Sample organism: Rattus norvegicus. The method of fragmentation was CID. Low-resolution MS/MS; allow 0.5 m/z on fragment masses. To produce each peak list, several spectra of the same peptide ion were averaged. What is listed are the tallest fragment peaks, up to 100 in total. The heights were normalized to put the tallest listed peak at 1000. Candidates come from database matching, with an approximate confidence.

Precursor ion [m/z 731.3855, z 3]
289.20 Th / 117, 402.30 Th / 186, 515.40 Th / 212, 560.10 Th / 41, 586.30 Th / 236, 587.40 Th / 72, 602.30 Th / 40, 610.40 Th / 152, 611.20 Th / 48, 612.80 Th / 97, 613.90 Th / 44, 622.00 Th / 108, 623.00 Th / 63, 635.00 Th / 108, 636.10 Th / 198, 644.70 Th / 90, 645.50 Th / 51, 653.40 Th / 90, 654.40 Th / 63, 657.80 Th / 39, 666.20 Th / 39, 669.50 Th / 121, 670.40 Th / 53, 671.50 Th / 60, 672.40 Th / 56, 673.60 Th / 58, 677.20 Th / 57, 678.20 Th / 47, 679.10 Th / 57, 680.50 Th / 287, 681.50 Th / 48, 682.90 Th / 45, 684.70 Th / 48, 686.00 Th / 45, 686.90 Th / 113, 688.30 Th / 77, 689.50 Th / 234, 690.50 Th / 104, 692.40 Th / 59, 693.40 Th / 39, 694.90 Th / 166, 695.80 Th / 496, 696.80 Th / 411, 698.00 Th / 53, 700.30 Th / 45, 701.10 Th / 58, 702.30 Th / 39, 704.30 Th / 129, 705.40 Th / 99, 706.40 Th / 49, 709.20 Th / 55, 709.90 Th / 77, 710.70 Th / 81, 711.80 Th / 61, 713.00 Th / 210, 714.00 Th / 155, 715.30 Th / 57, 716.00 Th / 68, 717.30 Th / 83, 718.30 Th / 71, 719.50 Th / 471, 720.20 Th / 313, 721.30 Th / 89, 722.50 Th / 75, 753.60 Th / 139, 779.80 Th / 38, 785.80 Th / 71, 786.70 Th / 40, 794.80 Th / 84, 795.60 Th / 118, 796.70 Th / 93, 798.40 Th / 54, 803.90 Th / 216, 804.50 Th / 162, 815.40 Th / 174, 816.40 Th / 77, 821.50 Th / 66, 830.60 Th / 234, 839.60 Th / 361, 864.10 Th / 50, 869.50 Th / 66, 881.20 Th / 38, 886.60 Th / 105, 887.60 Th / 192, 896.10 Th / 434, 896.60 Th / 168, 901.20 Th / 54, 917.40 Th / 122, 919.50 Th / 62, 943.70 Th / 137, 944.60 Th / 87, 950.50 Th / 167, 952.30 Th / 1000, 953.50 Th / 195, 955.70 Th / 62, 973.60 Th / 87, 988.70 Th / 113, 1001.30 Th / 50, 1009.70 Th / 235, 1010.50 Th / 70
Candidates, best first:
  GAVASGHLQEPATSAQTALLNR	99%
Mods: none; Molecular formula: C92H154N30O32; Monoisotopic mass: 2191.1345 Da; Backbone bonds with an ion: 11 of 21
Peak assignments:
y2: 289.20
y3: 402.30
y4: 515.40
y5: 586.30
y5 M+1: 587.40
b13++: 610.40
y12++: 622.00
b15-H2O++: 680.50
b15++: 689.50
b16++: 753.60
b17++: 803.90
y7: 815.40
y7 M+1: 816.40
b9: 821.50
b18-H2O++: 830.60
b18++: 839.60
y8-NH3: 869.50
y8: 886.60
b19++: 896.10
b20-H2O++: 943.70
b10: 950.50
b20++: 952.30
y9: 973.60
b21++: 1009.70